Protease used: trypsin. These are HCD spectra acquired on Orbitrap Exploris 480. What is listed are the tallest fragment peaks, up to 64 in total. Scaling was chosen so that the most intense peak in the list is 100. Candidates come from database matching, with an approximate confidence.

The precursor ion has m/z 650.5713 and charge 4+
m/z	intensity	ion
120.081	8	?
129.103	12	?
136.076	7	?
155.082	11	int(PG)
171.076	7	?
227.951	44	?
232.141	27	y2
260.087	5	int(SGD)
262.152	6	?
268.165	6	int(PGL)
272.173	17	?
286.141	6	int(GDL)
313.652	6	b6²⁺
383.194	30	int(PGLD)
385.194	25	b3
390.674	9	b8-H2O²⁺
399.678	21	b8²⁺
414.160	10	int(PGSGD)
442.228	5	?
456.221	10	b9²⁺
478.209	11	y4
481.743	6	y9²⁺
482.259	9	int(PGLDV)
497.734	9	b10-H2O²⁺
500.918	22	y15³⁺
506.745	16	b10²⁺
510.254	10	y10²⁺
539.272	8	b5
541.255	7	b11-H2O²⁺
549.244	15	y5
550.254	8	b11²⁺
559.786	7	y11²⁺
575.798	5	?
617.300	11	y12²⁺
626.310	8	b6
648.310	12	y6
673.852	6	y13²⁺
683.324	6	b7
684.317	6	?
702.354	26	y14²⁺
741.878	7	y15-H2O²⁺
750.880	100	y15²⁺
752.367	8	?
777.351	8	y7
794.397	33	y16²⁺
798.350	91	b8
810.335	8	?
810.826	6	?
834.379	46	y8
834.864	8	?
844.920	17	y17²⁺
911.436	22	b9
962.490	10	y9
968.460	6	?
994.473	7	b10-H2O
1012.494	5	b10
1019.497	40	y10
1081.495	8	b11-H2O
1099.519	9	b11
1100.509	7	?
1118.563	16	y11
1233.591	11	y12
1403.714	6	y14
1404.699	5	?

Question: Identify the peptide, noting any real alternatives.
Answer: {"NRNPGSGDLTSPGLDVGKGEVAMN[+0.9840]GR": "98%"}

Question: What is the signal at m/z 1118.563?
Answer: The ion y11 gives the peak at m/z 1118.563; it corresponds to the last 11 residues (VGKGEVAMNGR), charge 1+.